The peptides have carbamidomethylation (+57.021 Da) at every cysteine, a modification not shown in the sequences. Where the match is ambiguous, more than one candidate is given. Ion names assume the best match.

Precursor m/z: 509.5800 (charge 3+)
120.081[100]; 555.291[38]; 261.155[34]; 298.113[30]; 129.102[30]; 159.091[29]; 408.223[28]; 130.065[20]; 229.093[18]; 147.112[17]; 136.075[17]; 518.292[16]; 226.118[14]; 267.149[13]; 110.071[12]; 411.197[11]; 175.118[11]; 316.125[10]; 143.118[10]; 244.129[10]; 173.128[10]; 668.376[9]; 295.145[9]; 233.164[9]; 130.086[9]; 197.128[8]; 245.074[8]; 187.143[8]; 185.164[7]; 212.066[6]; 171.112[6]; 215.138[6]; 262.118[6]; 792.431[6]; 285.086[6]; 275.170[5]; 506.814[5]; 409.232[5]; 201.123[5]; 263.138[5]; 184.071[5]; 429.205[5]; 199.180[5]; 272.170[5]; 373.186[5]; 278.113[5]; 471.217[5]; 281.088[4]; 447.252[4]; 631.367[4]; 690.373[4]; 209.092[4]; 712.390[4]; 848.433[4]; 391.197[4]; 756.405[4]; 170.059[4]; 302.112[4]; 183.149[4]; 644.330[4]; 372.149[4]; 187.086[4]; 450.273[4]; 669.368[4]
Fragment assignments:
m/z 147.11: y1 +K
m/z 261.16: y2 +N
m/z 408.22: y3 +F
m/z 555.29: y4 +F
m/z 668.38: y5 +L
m/z 229.09: b2 +NN
m/z 316.13: b3 +S
m/z 429.21: b4 +I
m/z 129.10: y1-H2O
m/z 130.09: y1-NH3
m/z 244.13: y2-NH3
m/z 391.20: y3-NH3
m/z 212.07: b2-NH3
m/z 298.11: b3-H2O
m/z 411.20: b4-H2O
m/z 173.13: internal SI-CO
m/z 201.12: internal SI
m/z 262.12: internal FN
m/z 267.15: internal FF-CO
m/z 295.15: internal FF
m/z 302.11: internal WD
m/z 120.08: imm(F)
m/z 159.09: imm(W)
Suggested sequence: NNSIWDELFFNK (confidence 0.99)
Modifications: none
Chemical formula: C71H99N17O21
Theoretical neutral mass: 1525.7201 Da
Mass error: -1.3 ppm
Intensity explained: 62%
Bonds covered: 8 of 11
Protein match: Long-chain-fatty-acid--CoA ligase 6 (Acsl6, Q91WC3)
Position in protein: 408-419
Taxon: Mus musculus
Order not fixed by the main ion series: W5-E7

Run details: Sample from Mus musculus. Cleaved with trypsin. Fragmentation was carried out by HCD, with Q Exactive Plus as the instrument.